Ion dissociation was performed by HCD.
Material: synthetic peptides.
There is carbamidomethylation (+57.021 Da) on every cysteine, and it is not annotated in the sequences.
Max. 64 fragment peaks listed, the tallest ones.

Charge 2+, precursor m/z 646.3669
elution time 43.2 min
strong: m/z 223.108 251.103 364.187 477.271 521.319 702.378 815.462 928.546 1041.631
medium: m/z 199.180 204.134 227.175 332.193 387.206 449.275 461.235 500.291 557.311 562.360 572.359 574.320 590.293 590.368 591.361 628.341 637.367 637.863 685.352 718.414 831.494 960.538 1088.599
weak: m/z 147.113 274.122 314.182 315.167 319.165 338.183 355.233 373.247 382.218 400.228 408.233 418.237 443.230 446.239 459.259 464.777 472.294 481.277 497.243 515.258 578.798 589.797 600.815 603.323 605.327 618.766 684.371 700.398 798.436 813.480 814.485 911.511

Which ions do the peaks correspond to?
147.113,y1
204.134,y2
332.193,y3
461.235,y4
574.320,y5
702.378,y6
815.462,y7
408.233,y7^2
928.546,y8
464.777,y8^2
1041.631,y9
521.319,y9^2
251.103,b2
364.187,b3
477.271,b4
718.414,b6
831.494,b7
960.538,b8
1088.599,b9
314.182,y3-H2O
315.167,y3-NH3
684.371,y6-H2O
685.352,y6-NH3
798.436,y7-NH3
911.511,y8-NH3
459.259,b4-H2O
700.398,b6-H2O
813.480,b7-H2O
223.108,a2
449.275,a4
637.367,prec-H2O^2
199.180,internal II-CO
227.175,internal II
355.233,internal ILQ
637.863,prec-H2O^2 isotope

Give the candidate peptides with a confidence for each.
SYIILQLEQGK
Assignment confidence: 99%

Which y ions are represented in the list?
y1, y2, y3, y4, y5, y6, y7, y8 and y9.

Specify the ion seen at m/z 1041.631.
You are looking at y9 at m/z 1041.631, which corresponds to the last 9 residues (IILQLEQGK), charge 1+.

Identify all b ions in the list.
b2, b3, b4, b6, b7, b8 and b9.